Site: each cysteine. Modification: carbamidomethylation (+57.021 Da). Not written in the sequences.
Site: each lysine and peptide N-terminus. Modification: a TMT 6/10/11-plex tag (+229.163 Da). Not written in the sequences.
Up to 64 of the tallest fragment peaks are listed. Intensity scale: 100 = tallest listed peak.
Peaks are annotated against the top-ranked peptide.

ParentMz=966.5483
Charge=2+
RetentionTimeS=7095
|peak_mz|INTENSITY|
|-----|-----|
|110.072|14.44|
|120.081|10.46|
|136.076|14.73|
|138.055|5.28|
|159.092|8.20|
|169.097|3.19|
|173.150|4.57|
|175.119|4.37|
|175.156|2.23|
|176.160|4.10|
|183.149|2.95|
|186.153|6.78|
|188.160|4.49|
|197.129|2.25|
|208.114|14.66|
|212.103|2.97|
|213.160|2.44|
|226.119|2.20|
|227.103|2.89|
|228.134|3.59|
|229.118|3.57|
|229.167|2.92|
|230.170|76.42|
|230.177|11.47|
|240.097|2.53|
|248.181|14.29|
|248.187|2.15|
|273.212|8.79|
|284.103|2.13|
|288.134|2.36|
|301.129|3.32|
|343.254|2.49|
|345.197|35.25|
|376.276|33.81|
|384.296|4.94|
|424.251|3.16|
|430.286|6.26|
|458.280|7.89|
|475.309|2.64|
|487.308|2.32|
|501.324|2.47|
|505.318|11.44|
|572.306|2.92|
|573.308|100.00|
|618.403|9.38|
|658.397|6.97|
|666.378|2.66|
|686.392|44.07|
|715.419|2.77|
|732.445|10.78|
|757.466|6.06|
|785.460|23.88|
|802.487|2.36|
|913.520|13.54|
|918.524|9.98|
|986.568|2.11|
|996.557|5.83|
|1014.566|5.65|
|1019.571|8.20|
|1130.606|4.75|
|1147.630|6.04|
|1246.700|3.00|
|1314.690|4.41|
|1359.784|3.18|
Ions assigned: 376.28 (y1 +K), 505.32 (y2 +E), 618.40 (y3 +L), 732.45 (y4 +N), 918.52 (y5 +W), 1019.57 (y6 +T), 1147.63 (y7 +Q), 1246.70 (y8 +V), 1359.78 (y9 +L), 345.20 (b1 +D), 458.28 (b2 +L), 573.31 (b3 +D), 686.39 (b4 +L), 785.46 (b5 +V), 913.52 (b6 +Q), 1014.57 (b7 +T), 1314.69 (b9 +WN), 487.31 (y2-H2O), 715.42 (y4-NH3), 1130.61 (y7-NH3), 996.56 (b7-H2O), 430.29 (a2), 658.40 (a4), 757.47 (a5), 986.57 (a7), 213.16 (LV internal), 228.13 (VQ internal), 229.12 (LD internal), 288.13 (TW internal), 301.13 (WN internal), 159.09 (imm(W)), 230.17 (cleaved tag)
Candidates:
* DLDLVQTWNLEK, probability 0.99
Elemental formula: C82[13C]8H144N18[15N]2O26
Theoretical neutral mass: 1931.0770 Da
Precursor error: +2.6 ppm
Matched intensity: 73%
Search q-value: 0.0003
Taxon: Homo sapiens
Observed mass: 1931.082 Da

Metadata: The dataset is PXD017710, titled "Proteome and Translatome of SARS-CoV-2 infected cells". This one is from Homo sapiens. The sample: run type: fraction series; material: cells; fraction: 5. Proteins were digested with trypsin. Acquisition: HCD on Q Exactive HF.